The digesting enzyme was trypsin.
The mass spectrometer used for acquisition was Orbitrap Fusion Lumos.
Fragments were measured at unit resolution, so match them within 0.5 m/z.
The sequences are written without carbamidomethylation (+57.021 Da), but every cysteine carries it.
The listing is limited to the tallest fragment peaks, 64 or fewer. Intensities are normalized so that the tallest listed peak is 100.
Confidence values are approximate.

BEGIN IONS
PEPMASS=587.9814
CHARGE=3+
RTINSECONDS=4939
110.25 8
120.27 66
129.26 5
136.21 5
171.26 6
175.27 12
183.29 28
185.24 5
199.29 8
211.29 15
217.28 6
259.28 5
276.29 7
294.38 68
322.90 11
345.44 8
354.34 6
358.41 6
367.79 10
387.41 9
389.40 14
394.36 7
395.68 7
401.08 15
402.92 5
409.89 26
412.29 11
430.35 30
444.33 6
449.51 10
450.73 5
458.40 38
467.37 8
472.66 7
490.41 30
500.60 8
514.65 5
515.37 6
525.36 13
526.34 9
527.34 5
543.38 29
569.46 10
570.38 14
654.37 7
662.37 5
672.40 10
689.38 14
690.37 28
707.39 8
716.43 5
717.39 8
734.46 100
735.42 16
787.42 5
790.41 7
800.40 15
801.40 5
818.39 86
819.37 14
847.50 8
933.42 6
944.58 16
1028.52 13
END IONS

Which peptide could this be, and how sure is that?
* EYHLFQPLFPTITR (0.99)

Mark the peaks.
| m/z | ion |
|---|---|
| 175.27 | y1 |
| 276.29 | y2 |
| 389.40 | y3 |
| 490.41 | y4 |
| 294.38 | y5++ |
| 734.46 | y6 |
| 367.79 | y6++ |
| 847.50 | y7 |
| 944.58 | y8 |
| 430.35 | b3 |
| 543.38 | b4 |
| 690.37 | b5 |
| 818.39 | b6 |
| 409.89 | b6++ |
| 458.40 | b7++ |
| 1028.52 | b8 |
| 259.28 | y2-NH3 |
| 569.46 | y5-H2O |
| 570.38 | y5-NH3 |
| 716.43 | y6-H2O |
| 717.39 | y6-NH3 |
| 412.29 | b3-H2O |
| 525.36 | b4-H2O |
| 672.40 | b5-H2O |
| 800.40 | b6-H2O |
| 449.51 | b7-H2O++ |
| 662.37 | a5 |
| 790.41 | a6 |
| 110.25 | imm. H |
| 120.27 | imm. F |
| 136.21 | imm. Y |
| 735.42 | y6 iso1 |
| 819.37 | b6 iso1 |

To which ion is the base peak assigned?
The ion observed at m/z 734.46 is y6. It represents the last 6 residues (FPTITR), charge 1+.

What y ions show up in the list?
y1, y2, y3, y4, y5, y6, y7 and y8.

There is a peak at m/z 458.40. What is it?
The ion b7++ accounts for m/z 458.40: the first 7 residues (EYHLFQP), charge 2+.